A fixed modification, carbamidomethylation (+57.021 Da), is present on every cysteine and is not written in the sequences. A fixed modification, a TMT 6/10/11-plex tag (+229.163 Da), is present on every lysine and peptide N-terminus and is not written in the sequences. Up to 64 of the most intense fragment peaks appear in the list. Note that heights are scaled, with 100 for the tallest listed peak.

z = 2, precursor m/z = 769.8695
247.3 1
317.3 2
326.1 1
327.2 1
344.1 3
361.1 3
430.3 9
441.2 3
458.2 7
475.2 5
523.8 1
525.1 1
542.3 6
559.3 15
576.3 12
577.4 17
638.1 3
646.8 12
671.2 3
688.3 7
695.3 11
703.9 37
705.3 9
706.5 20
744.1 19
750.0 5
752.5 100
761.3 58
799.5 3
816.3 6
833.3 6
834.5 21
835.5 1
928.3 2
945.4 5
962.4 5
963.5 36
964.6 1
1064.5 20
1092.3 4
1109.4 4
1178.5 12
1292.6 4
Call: SEM(ox)QLQSEADR [fairly confident]
Mods: oxidation on M3
Elemental formula: C58[13C]4H104N17[15N]O25S
Mass error: -0.1 ppm
Bond coverage: 3 of 10
Source protein: Recombining binding protein suppressor of hairless-like protein (RBPJL, Q9UBG7)
Residues: 25-35
Protein's organism: Homo sapiens
Neutral mass: 1537.724 Da
Residues whose order the peaks leave open: S1-L5, S7-E8, A9-R11
Peak identities: 361.1 y3, 559.3 y5-H2O, 576.3 b3-NH3, 577.4 y5, 688.3 y6-NH3, 705.3 y6, 761.3 precursor-H2O 2+, 816.3 b5-H2O, 834.5 b5, 835.5 b5 13C, 928.3 y8-H2O, 945.4 b6-NH3, 962.4 b6, 1178.5 b8

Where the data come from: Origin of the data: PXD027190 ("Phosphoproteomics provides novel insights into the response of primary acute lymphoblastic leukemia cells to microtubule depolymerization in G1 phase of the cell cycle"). The sample analysed here came from Homo sapiens. The sample: strain: ALL-5 primary acute lymphoblastic leukemia cells; material: cells (G1 phase, elutriated); health: acute lymphoblastic leukemia; medium: Iscove's Modified Dulbecco's Medium with supplements; extract: phosphopeptide enriched (TiO2 and Fe-NTA). The enzyme used for digestion was trypsin. Instrument | Orbitrap Fusion Lumos. Fragment masses are of low resolution, good to about 0.5 m/z.